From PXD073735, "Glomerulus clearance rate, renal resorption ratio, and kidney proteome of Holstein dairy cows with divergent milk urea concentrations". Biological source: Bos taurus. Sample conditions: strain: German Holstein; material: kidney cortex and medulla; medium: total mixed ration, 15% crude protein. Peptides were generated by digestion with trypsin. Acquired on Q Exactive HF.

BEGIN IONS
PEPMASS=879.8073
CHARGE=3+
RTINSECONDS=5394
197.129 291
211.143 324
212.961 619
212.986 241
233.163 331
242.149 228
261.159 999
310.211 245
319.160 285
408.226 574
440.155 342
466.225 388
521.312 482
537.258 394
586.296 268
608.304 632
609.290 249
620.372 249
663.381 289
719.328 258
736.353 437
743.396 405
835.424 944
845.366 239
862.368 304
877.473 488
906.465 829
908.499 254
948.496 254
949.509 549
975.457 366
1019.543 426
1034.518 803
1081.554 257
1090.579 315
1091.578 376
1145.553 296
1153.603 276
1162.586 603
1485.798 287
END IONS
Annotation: y3 319.160, y4 466.225, y5 537.258, y6 608.304, y7 736.353, y8 835.424, y9 906.465, y10 1034.518, y11 1162.586, y14 1485.798, y14++ 743.396, b2 261.159, b3 408.226, b4 521.312, b5 620.372, b10 1081.554, y7-NH3 719.328, y11-NH3 1145.553, a2 233.163, PL internal 211.143, LQ internal 242.149
Ranked matches:
1. FLFLVGGFAEAPLLQQAVQAAFGDK (prob. 0.99)
Formula: C126H189N29O33
Monoisotopic mass: 2636.4003 Da
Precursor mass error: -0.1 ppm
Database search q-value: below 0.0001
Protein match: Heat shock 70 kDa protein 12A (HSPA12A, A0AAA9RXG1)
Organism: Bos taurus
Neutral mass: 2636.400 Da
Order not shown by the fragments: F1-L2, G6-E10, P12-L14, G23-K25